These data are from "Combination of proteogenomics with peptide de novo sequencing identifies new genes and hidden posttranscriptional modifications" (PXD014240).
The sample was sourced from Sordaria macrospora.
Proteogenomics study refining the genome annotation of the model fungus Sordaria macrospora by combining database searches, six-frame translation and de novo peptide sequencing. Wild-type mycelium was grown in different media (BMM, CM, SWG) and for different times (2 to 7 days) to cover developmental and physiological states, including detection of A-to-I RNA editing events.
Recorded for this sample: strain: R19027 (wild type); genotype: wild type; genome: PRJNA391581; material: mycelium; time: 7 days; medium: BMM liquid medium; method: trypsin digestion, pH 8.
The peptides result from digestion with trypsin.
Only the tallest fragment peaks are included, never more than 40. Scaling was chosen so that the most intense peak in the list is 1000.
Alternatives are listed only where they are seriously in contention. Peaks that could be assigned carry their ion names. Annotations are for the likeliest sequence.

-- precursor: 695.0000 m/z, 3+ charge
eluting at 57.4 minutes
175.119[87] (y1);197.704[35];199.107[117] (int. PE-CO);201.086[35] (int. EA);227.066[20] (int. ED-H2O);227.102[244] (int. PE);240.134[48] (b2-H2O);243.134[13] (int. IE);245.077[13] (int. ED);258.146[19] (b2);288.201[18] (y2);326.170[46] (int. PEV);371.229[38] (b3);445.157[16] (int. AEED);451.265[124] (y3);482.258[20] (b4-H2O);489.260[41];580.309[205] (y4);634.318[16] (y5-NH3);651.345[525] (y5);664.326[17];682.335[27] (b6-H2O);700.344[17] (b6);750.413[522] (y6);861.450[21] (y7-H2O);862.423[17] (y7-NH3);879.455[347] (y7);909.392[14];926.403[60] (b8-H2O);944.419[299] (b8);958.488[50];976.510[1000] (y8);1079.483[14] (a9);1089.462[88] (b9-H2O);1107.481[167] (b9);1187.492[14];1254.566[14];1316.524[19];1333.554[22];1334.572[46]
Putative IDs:
1) EKIEAEEDYPEVAEYLR	0.99
Modifications: none | Chemical formula: C92H139N21O34 | Explained intensity: 94% | Cleavages seen: 12 of 16 | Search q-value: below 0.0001 | Organism: Sordaria macrospora | Measured neutral mass: 2081.978 Da | Stretches of unproven order: E1-K2, E4-E6, E7-D8